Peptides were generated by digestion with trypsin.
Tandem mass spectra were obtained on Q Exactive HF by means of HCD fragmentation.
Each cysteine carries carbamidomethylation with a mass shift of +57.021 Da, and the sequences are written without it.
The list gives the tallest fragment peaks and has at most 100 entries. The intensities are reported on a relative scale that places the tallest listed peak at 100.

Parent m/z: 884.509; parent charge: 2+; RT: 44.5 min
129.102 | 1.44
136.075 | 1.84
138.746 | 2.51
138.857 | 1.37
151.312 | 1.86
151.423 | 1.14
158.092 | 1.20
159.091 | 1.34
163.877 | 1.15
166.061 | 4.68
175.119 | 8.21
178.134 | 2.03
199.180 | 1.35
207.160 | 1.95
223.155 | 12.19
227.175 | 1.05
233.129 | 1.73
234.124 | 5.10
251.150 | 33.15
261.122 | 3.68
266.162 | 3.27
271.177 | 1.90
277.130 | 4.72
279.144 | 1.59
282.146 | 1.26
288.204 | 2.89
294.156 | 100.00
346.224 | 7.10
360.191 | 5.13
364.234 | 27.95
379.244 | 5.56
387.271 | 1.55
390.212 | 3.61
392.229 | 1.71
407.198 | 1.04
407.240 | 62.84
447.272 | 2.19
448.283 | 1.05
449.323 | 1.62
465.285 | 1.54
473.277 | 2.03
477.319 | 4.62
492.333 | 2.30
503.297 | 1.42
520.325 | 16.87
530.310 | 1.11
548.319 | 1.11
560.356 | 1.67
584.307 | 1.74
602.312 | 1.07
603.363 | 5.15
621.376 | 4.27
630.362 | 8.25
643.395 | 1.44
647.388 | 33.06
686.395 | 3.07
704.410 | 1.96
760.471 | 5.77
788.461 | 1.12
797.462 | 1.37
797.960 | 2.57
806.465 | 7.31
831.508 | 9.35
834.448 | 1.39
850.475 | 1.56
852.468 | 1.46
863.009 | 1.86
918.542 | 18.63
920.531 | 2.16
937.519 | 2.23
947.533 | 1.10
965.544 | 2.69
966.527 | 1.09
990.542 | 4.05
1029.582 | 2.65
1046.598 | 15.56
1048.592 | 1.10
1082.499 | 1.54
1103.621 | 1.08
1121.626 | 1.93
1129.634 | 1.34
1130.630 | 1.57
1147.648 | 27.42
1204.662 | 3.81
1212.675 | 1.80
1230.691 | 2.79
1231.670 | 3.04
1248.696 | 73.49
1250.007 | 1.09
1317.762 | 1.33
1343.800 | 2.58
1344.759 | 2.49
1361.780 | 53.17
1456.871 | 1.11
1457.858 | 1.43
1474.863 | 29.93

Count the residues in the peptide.
15 residues.

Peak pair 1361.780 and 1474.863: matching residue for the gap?
Peak-to-peak difference 113.083; matches leucine or isoleucine (L/I), residue mass 113.084.

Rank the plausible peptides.
[Carbamyl]-IHLITTQSAIPYVLR (90%)

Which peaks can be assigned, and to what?
129.102,a1
136.075,imm. Y
158.092,y1-NH3
175.119,y1
199.180,int(LI-CO)
223.155,int(HL-CO)
227.175,int(LI)
233.129,int(PY-CO)
251.150,int(HL)
261.122,int(PY)
266.162,a2
271.177,y2-NH3
288.204,y2
294.156,b2
360.191,int(PYV)
364.234,int(HLI)
379.244,a3
387.271,y3
407.240,b3
465.285,int(HLIT)
473.277,int(IPYV)
492.333,a4
520.325,b4
603.363,b5-H2O
621.376,b5
630.362,y5-NH3
647.388,y5
704.410,b6-H2O
760.471,y6
797.462,b14²⁺
797.960,b14²⁺ 13C
806.465,y14²⁺
831.508,y7
850.475,b7
918.542,y8
937.519,b8
990.542,b9-H2O
1029.582,y9-NH3
1046.598,y9
1103.621,b10-H2O
1121.626,b10
1129.634,y10-H2O
1130.630,y10-NH3
1147.648,y10
1230.691,y11-H2O
1231.670,y11-NH3
1248.696,y11
1344.759,y12-NH3
1361.780,y12
1474.863,y13